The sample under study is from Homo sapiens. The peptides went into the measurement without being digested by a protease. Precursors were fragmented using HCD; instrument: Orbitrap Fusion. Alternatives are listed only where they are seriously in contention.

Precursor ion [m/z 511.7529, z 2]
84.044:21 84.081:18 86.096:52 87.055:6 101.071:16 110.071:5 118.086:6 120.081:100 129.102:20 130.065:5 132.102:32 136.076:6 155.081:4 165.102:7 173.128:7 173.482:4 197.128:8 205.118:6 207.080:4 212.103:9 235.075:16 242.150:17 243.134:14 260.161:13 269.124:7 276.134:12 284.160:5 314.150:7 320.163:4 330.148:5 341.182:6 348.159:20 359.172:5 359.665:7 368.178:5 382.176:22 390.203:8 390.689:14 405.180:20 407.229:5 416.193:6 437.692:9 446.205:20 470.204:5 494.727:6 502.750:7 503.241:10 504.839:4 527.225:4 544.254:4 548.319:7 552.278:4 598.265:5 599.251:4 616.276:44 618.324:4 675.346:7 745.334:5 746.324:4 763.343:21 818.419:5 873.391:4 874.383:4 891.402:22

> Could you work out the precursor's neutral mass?
A neutral mass of 1021.491 Da follows from (m/z − 1.00728) × 2.

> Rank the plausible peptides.
M(+15.99)SIGPNFQL - high

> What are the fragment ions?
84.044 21 immonium Q-17
84.081 18 unknown
86.096 52 immonium L/I
87.055 6 immonium N
101.071 16 immonium Q
110.071 5 unknown
118.086 6 unknown
120.081 100 immonium F
129.102 20 unknown
130.065 5 unknown
132.102 32 y1
136.076 6 unknown
155.081 4 GP internal
165.102 7 unknown
173.128 7 unknown
173.482 4 unknown
197.128 8 unknown
205.118 6 unknown
207.080 4 a2
212.103 9 PN internal
235.075 16 b2
242.150 17 y2-18
243.134 14 y2-17
260.161 13 y2
269.124 7 GPN internal
276.134 12 FQ internal
284.160 5 b3-64
314.150 7 unknown
320.163 4 a3
330.148 5 b3-18
341.182 6 b4-64
348.159 20 b3
359.172 5 PNF internal
359.665 7 unknown
368.178 5 unknown
382.176 22 unknown
390.203 8 y3-17
390.689 14 unknown
405.180 20 b4
407.229 5 y3
416.193 6 GPNF internal
437.692 9 unknown
446.205 20 unknown
470.204 5 unknown
494.727 6 unknown
502.750 7 precursor-18^2
503.241 10 precursor-17^2
504.839 4 unknown
527.225 4 unknown
544.254 4 unknown
548.319 7 unknown
552.278 4 b6-64
598.265 5 b6-18
599.251 4 b6-17
616.276 44 b6
618.324 4 y5
675.346 7 y6
745.334 5 b7-18
746.324 4 b7-17
763.343 21 b7
818.419 5 unknown
873.391 4 b8-18
874.383 4 b8-17
891.402 22 b8

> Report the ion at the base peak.
m/z 120.081 corresponds to immonium F, i.e. the immonium ion of phenylalanine.